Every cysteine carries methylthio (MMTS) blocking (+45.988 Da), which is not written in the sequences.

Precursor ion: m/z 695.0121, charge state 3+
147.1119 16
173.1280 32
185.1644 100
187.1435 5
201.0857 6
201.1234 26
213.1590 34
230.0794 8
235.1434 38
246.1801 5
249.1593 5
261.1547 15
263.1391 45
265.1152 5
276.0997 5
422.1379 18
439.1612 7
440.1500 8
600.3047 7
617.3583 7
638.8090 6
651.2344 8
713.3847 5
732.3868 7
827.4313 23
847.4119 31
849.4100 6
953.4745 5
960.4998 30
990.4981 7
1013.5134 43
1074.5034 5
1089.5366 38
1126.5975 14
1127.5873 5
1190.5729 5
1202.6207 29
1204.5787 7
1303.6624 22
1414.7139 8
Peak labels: 147.1119 is y1 +K | 246.1801 is y2 +V | 617.3583 is y5 +ENK | 732.3868 is y6 +D | 847.4119 is y7 +D | 960.4998 is y8 +L | 1089.5366 is y9 +E | 1202.6207 is y10 +L | 1303.6624 is y11 +T | 213.1590 is b2 +IV | 185.1644 is a2 | 276.0997 is internal M[+15.9949]Q | 422.1379 is internal EYM[+15.9949]-H2O | 439.1612 is internal YM[+15.9949]Q | 440.1500 is internal EYM[+15.9949]
Best candidate: IVEYM[+15.9949]QTLELDDENKVK 0.99
Calculated monoisotopic mass: 2082.0191 Da | Intensity explained: 51% | Bond coverage: 10 of 16 | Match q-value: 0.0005 | Measured neutral mass: 2082.014 Da | Order not shown by the fragments: I1-V2, E3-Q6, E13-K15

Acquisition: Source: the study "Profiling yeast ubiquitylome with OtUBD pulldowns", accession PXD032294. Taxon: Saccharomyces cerevisiae. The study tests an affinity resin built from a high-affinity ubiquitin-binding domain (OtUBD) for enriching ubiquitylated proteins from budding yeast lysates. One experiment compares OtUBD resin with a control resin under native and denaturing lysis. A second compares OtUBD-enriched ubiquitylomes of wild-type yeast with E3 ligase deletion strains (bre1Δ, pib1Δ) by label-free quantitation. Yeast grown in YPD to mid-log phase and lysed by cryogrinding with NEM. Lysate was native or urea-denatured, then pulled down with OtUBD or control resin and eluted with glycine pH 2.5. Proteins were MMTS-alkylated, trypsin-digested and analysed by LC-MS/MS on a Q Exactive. Sample conditions: material: whole cell lysate, affinity pulldown eluate; medium: YPD; time: mid-exponential phase. The proteins underwent trypsin digestion. Acquisition was done on Q Exactive.